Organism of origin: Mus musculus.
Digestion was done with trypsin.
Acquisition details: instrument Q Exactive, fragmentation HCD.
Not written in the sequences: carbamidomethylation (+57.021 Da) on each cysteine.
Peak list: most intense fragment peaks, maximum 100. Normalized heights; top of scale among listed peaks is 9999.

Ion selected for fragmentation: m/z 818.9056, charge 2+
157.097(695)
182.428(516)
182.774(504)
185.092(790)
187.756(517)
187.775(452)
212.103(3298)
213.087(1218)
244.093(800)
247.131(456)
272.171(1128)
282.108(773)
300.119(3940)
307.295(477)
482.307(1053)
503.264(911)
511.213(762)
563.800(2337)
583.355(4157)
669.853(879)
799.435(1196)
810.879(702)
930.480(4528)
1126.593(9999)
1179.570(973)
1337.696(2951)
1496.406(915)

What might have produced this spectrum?
SPDPNPVMTDTPIPR
Assignment confidence: 99%

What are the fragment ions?
y10 (1126.593) | y8 (930.480) | y5 (583.355) | b3 (300.119) | int. PN (212.103) | y12 (1337.696) | y10++ (563.800) | int. PD (213.087) | y7 (799.435) | y2 (272.171) | y4 (482.307) | b2 (185.092) | b3-H2O (282.108) | b5 (511.213) | a2 (157.097)

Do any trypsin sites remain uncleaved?
Count: 0.

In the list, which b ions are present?
b2, b3 and b5.

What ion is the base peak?
Ion y10 is the peak at m/z 1126.593: the last 10 residues (PVMTDTPIPR), charge 1+.